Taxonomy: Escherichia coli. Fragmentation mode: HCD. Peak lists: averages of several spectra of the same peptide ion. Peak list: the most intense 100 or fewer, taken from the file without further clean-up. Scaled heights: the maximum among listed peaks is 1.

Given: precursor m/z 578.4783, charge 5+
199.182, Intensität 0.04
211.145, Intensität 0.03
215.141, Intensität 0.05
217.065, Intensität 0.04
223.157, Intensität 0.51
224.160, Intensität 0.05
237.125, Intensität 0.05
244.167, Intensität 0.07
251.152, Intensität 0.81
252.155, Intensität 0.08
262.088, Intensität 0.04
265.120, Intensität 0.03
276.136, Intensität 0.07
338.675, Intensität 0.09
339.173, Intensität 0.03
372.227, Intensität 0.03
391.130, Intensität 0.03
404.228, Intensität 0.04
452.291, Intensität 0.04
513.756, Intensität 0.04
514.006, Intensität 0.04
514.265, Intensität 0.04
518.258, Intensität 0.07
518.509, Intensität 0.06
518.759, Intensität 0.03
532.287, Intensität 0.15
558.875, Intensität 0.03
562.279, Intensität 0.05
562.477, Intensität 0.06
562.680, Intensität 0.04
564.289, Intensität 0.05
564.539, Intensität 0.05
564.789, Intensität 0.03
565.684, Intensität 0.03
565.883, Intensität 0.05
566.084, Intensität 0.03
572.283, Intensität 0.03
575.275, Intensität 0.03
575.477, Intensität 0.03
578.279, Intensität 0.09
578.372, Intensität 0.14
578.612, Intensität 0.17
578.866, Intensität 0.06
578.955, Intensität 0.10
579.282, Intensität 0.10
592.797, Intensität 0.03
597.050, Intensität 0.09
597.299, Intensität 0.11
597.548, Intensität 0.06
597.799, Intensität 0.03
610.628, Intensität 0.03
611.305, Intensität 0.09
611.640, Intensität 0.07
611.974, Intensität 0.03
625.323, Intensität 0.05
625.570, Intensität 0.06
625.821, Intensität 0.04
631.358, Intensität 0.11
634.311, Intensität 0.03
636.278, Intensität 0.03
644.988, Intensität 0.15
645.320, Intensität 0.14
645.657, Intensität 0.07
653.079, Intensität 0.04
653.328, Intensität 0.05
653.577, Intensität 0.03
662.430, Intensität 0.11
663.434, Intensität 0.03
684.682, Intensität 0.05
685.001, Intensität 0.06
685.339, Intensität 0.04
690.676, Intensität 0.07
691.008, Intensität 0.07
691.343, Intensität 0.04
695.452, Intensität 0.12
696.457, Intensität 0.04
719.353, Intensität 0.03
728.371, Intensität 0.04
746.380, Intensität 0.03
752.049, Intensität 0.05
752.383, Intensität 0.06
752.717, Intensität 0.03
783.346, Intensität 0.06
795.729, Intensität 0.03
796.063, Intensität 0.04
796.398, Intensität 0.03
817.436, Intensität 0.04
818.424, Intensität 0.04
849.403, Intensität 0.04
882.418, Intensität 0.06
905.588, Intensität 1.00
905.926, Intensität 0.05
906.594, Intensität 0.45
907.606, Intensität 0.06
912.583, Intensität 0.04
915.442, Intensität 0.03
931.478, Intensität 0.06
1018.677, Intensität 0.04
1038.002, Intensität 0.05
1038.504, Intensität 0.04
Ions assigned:
- 338.675: y5++
- 611.305: y15+++
- 644.988: y16+++ +T
- 690.676: y17+++ +H
- 728.371: y18+++ +L
- 752.049: y19+++ +A
- 795.729: y20+++ +M
- 262.088: b2 +M(+15.99)N
- 391.130: b3 +E
- 565.684: p-CH4SO^5
- 339.173: y5++ isotope
- 565.883: p-CH4SO^5 isotope
- 566.084: p-CH4SO^5 2nd isotope
- 611.640: y15+++ isotope
- 611.974: y15+++ 2nd isotope
- 645.320: y16+++ isotope
- 645.657: y16+++ 2nd isotope
- 691.008: y17+++ isotope
- 691.343: y17+++ 2nd isotope
- 752.383: y19+++ isotope
- 752.717: y19+++ 2nd isotope
- 796.063: y20+++ isotope
- 796.398: y20+++ 2nd isotope
Top candidate: M(+15.99)NELMALHTGQSLEQIERDTERDR 0.85
Calculated mass: 2887.3553 Da; Bond coverage: 9 of 23